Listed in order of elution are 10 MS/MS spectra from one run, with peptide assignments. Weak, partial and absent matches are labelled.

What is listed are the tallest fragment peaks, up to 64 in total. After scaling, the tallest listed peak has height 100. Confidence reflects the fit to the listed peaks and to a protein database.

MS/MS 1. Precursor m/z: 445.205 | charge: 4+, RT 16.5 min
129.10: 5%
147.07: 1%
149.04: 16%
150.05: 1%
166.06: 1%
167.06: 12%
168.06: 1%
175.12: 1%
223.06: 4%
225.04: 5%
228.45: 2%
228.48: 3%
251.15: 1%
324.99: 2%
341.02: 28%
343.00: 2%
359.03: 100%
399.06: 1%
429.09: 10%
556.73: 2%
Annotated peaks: none
First choice: unidentified
Measured neutral mass: 1776.791 Da

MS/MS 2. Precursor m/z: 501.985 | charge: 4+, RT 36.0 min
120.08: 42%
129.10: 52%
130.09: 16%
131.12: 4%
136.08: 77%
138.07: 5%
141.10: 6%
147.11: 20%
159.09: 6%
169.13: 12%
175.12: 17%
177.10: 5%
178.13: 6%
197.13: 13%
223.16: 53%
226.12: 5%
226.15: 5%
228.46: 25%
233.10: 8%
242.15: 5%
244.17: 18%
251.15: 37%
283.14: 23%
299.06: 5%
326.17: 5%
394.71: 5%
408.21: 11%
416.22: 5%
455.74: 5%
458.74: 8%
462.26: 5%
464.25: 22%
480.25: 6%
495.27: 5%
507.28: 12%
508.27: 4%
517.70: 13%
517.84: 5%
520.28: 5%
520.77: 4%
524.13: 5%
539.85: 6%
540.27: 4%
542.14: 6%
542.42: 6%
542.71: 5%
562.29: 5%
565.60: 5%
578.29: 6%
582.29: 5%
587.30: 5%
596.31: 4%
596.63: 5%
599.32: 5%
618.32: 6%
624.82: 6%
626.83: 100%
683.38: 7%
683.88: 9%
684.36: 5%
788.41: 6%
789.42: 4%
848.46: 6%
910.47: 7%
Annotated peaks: 136.08 (immonium Y), 129.10 (y1-H2O), 120.08 (immonium F), 283.14 (a2), 147.11 (y1), 244.17 (y2), 130.09 (y1-NH3), 788.41 (y6), 226.15 (y2-H2O), 394.71 (y6^2), 565.60 (y14^3)
First choice: YFPACKKM[Oxidation]ECPFYHPK
Match confidence: strong
Other contenders: -
Backbone bonds with an ion: 4 of 15
Measured neutral mass: 2003.911 Da
Order not shown by the fragments: Y1-F2, P3-C10, P11-H14

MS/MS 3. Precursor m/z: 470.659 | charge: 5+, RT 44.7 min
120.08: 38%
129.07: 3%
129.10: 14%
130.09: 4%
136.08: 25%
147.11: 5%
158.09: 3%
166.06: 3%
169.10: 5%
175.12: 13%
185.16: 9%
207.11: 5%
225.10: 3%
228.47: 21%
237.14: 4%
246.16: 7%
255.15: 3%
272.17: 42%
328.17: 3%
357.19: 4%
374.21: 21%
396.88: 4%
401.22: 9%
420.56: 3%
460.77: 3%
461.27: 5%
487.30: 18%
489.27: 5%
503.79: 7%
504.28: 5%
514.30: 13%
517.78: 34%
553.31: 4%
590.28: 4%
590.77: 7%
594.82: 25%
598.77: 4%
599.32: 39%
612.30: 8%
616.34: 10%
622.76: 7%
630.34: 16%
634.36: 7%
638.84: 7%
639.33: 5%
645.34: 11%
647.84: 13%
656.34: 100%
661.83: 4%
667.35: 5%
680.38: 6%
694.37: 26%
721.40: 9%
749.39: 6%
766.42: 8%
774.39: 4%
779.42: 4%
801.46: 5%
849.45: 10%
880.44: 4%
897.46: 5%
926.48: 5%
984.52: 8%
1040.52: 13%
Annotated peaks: 120.08 (immonium F), 517.78 (b10^2), 694.37 (b14^2), 594.82 (b12^2), 374.21 (y3), 487.30 (y4), 630.34 (b13^2), 175.12 (y1), 849.45 (y8), 721.40 (y6), 634.36 (y5), 246.16 (y2), 489.27 (b9^2), 801.46 (b7-H2O), 779.42 (b16^2), 357.19 (y3-NH3), 396.88 (b12^3), 420.56 (b13^3), 158.09 (y1-NH3)
First choice: RRQHLGATGGPGAQLGASFLQAR
Match confidence: very strong
Other contenders: -
Backbone bonds with an ion: 13 of 22
Measured neutral mass: 2348.259 Da
Order not shown by the fragments: R1-G9, P11-G12
Another precursor seems to contribute: VNGRPLEMIEPR (3+, m/z 470.92): 272.17 (y2), 401.22 (y3), 514.30 (y4), 645.34 (y5), 766.42 (b7), 897.46 (b8), 984.52 (y8)

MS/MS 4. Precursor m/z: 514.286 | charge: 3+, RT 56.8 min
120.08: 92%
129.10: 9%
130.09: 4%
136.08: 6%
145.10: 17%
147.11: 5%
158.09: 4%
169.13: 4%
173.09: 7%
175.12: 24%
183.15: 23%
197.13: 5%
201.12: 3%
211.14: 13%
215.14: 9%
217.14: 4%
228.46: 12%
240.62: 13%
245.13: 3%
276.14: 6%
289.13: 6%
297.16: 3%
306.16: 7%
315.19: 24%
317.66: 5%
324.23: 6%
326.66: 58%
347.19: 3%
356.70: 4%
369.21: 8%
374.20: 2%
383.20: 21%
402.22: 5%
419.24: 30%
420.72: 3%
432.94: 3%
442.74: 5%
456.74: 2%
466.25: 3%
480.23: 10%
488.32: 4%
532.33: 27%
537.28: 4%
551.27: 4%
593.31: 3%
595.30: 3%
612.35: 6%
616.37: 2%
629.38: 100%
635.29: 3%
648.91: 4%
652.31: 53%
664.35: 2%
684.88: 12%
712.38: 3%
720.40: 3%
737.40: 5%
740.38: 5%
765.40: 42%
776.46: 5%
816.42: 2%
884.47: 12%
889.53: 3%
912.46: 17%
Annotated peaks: 629.38 (y5), 120.08 (immonium F), 326.66 (b6^2), 652.31 (b6), 765.40 (b7), 419.24 (y3), 532.33 (y4), 315.19 (y5^2), 175.12 (y1), 183.15 (int(PI-CO)), 383.20 (b7^2), 145.10 (a2), 912.46 (b8), 211.14 (int(PI)), 884.47 (a8), 684.88 (y11^2), 480.23 (int(HRAD)), 306.16 (y2), 173.09 (b2), 324.23 (int(PIL)), 612.35 (y5-NH3), 289.13 (y2-NH3), 402.22 (y3-NH3), 317.66 (b6-H2O^2), 737.40 (a7), 217.14 (int(LM-CO)), 158.09 (y1-NH3), 720.40 (y12^2), 889.53 (y7), 245.13 (int(LM)), 635.29 (b6-NH3), 466.25 (b4), 456.74 (b8^2), 374.20 (b7-H2O^2)
First choice: TAHRADLFPILMR
Match confidence: very strong
Other contenders: -
Backbone bonds with an ion: 10 of 12
Measured neutral mass: 1539.836 Da
Order not shown by the fragments: H3-R4, A5-D6

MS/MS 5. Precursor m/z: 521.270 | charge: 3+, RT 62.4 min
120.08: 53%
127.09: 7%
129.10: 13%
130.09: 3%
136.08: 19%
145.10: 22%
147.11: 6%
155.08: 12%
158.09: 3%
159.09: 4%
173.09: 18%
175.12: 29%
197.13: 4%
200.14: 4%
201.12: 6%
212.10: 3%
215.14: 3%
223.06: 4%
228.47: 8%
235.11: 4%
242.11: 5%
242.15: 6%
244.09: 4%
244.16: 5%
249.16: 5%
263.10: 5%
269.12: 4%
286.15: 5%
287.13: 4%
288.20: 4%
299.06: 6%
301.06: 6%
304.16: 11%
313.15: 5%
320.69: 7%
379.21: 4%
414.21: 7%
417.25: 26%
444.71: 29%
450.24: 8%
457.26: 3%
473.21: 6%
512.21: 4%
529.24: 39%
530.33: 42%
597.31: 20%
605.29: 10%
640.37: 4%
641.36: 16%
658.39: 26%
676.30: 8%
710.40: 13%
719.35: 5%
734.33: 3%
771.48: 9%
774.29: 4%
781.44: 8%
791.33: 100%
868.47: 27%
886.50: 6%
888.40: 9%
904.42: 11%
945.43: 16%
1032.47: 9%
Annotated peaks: 791.33 (b7), 120.08 (immonium F), 175.12 (y1), 658.39 (y6), 641.36 (y6-NH3), 904.42 (b8), 771.48 (y7), 320.69 (y6-H2O^2), 286.15 (a2), 640.37 (y6-H2O), 288.20 (y2), 158.09 (y1-NH3)
First choice: [Acetyl]-DRSGFGEISSPVIR
Match confidence: weak
Other contenders: -
Measured neutral mass: 1560.788 Da

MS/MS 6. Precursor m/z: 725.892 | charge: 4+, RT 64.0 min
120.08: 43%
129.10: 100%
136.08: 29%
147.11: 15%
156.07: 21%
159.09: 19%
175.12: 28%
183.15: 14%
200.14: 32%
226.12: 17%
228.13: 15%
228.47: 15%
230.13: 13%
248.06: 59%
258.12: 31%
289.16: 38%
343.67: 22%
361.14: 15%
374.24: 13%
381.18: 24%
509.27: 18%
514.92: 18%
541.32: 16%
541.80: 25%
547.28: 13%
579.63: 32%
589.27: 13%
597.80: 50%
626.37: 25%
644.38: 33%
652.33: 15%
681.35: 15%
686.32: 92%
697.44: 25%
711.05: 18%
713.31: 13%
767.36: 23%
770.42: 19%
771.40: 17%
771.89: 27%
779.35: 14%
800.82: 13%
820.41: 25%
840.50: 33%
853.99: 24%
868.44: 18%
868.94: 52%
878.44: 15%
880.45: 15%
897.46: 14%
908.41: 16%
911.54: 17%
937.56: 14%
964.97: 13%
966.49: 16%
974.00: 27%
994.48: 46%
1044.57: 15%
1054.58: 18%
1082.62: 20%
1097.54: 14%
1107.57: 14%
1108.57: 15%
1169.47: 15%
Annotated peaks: 686.32 (y6), 597.80 (y11^2), 289.16 (y2), 258.12 (b2), 175.12 (y1), 381.18 (int(PPAD)), 853.99 (b15^2), 343.67 (y6^2), 159.09 (immonium W), 770.42 (b7), 509.27 (int(PPADK)), 711.05 (y19^3), 228.13 (int(AVG)), 1097.54 (y10), 589.27 (y5), 230.13 (a2)
First choice: WAVGIKDPQIRDLLTPPADKPGQDNR
Match confidence: strong
Other contenders: -
Backbone bonds with an ion: 8 of 25
Measured neutral mass: 2899.539 Da
Order not shown by the fragments: W1-A2, V3-D7, P8-T15, P17-K20, G22-D24
Another precursor seems to contribute: RSVLTSPVANGVNLDYDGLGK (3+, m/z 725.72): 147.11 (y1), 374.24 (y4), 644.38 (b6), 652.33 (y6), 767.36 (y7), 840.50 (b8), 994.48 (y9)

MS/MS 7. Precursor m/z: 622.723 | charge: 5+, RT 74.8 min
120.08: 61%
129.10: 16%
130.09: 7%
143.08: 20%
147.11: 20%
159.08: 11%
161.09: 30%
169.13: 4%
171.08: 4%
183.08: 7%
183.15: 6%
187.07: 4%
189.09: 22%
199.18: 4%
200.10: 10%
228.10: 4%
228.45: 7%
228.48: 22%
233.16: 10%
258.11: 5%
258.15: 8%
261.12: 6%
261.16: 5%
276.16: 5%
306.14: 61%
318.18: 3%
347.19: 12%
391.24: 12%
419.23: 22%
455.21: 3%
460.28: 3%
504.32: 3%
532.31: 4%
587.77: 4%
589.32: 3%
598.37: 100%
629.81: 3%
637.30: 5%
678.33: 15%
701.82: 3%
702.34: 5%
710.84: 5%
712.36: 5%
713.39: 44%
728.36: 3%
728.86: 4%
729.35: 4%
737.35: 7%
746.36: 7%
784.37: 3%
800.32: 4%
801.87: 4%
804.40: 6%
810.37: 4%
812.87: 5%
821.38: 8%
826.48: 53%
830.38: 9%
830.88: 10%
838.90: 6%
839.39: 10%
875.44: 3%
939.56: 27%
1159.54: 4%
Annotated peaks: 120.08 (immonium F), 147.11 (y1), 129.10 (y1-H2O), 678.33 (y12^2), 200.10 (b2), 258.15 (y2-H2O), 183.08 (b2-NH3), 130.09 (y1-NH3), 712.36 (y6), 276.16 (y2), 728.86 (y13^2), 1159.54 (y10), 629.81 (y11^2)
First choice: AQPLEDLAGLKELFQTPVCTDKPTTHEK
Match confidence: strong
Other contenders: -
Backbone bonds with an ion: 8 of 27
Measured neutral mass: 3108.579 Da
Order not shown by the fragments: A1-Q2, P3-Q15, C19-K22, P23-H26

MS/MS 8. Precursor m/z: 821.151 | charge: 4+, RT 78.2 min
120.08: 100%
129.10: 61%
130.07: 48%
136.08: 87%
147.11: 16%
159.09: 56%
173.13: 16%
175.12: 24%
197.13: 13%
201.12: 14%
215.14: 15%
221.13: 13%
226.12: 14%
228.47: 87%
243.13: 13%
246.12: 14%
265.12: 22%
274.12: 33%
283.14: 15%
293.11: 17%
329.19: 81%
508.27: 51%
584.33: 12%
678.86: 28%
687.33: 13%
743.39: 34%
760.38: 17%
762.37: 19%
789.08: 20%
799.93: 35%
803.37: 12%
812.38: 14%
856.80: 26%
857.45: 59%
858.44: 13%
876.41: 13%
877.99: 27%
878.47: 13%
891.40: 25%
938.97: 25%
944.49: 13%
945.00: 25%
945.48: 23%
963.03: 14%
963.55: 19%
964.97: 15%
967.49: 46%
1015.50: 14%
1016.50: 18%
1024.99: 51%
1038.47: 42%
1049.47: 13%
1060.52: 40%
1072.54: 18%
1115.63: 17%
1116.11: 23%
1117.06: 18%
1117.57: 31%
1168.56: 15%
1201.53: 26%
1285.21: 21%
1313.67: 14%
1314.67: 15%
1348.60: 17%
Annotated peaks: 136.08 (immonium Y), 329.19 (y3), 857.45 (y8), 159.09 (immonium W), 508.27 (y10^2), 1024.99 (y19^2), 967.49 (y18^2), 1060.52 (y20^2), 799.93 (y15^2), 743.39 (y14^2), 678.86 (y13^2), 938.97 (y17^2), 175.12 (y1), 1117.06 (y21^2), 760.38 (b7), 173.13 (int(TV-CO)), 1168.56 (y22^2), 215.14 (int(LE-CO)), 201.12 (int(TV)), 1049.47 (b9), 243.13 (int(LE))
First choice: TKETSVNWCLADGYDLEILDGTRGTVDGPR
Match confidence: strong
Other contenders: -
Backbone bonds with an ion: 14 of 29
Measured neutral mass: 3280.575 Da
Order not shown by the fragments: T1-N7, Y14-D15, I18-D20, G21-T22, R23-D27, G28-P29

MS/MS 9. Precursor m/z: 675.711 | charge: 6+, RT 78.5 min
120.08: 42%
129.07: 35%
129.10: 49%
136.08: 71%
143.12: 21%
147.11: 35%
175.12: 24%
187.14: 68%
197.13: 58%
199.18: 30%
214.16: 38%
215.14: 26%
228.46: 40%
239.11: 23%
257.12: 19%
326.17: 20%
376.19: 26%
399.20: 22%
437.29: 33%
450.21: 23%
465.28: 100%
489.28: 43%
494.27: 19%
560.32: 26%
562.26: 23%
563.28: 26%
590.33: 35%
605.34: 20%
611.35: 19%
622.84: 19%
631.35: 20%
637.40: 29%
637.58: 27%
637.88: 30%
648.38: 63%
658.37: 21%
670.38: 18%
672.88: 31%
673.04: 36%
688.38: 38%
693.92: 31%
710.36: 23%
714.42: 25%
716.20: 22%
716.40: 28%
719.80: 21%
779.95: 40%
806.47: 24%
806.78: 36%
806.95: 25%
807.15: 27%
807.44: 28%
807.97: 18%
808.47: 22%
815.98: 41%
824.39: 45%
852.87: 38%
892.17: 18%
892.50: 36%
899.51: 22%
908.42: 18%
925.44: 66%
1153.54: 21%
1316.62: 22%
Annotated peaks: 136.08 (immonium Y), 129.10 (y1-H2O), 214.16 (a2), 688.38 (b12^2), 673.04 (parent-NH3^6+i), 892.50 (y24^3+i), 147.11 (y1), 672.88 (parent-NH3^6), 693.92 (y12^2), 637.40 (y11^2), 806.47 (y21^3), 808.47 (y14^2+i), 326.17 (b3-NH3), 622.84 (b11-H2O^2), 892.17 (y24^3), 807.97 (y14^2)
First choice: QLTLEQLHAVEISAVHSRDHGLEVLGLVRVPLYTQK
Match confidence: weak
Other contenders: -
Measured neutral mass: 4048.222 Da
Another precursor seems to contribute: GAQAAIVVYDITNTDTFAR (3+, m/z 676.01): 129.07 (b2), 175.12 (y1), 257.12 (b3), 399.20 (b5), 494.27 (y4), 611.35 (b7), 824.39 (y7), 925.44 (y8), 1316.62 (y11)

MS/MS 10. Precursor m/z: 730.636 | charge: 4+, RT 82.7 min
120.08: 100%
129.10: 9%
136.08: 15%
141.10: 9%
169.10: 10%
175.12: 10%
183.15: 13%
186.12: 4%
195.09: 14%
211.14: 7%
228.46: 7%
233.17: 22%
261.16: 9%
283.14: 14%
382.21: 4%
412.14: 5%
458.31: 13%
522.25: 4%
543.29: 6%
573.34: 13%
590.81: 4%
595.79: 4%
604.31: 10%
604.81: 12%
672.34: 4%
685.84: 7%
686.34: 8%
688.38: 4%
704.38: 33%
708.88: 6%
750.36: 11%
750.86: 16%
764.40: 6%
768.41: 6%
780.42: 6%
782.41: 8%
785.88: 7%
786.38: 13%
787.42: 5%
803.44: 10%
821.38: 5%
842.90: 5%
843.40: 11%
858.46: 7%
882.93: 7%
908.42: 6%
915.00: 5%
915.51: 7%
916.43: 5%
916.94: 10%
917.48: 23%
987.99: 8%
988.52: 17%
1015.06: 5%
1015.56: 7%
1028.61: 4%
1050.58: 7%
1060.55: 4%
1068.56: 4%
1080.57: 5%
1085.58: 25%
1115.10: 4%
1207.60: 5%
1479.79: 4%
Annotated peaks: 120.08 (immonium F), 233.17 (a2), 175.12 (y1), 261.16 (b2), 915.51 (y16^2+i), 858.46 (y15^2), 1015.56 (y18^2+i), 1050.58 (y19^2), 764.40 (y6), 768.41 (b14-H2O^2), 1015.06 (y18^2), 915.00 (y16^2), 1080.57 (y9), 1479.79 (y13)
First choice: LFSSEQQASILHVLNTASTKELEAFR
Match confidence: strong
Other contenders: -
Backbone bonds with an ion: 9 of 25
Measured neutral mass: 2918.515 Da
Order not shown by the fragments: L1-F2, S3-Q7, S9-I10, H12-V13, L14-A17, S18-K20, E21-F25
Another precursor seems to contribute: GHNCPKPVLNFYEANFPANVMDVIAR (4+, m/z 729.86): 195.09 (b2), 412.14 (b4), 458.31 (y4), 704.38 (y6), 803.44 (y7), 1085.58 (y10), 1207.60 (b11)

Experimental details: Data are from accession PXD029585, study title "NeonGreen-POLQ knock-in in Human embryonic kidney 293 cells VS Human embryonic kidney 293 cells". This one is from Homo sapiens. Conditions of this sample: strain: HEK-293T; material: nuclear extract; extract: mNeonGreen-Trap immunoprecipitation. The proteins had been digested by trypsin. Spectra from Orbitrap Exploris 480, fragmentation method HCD.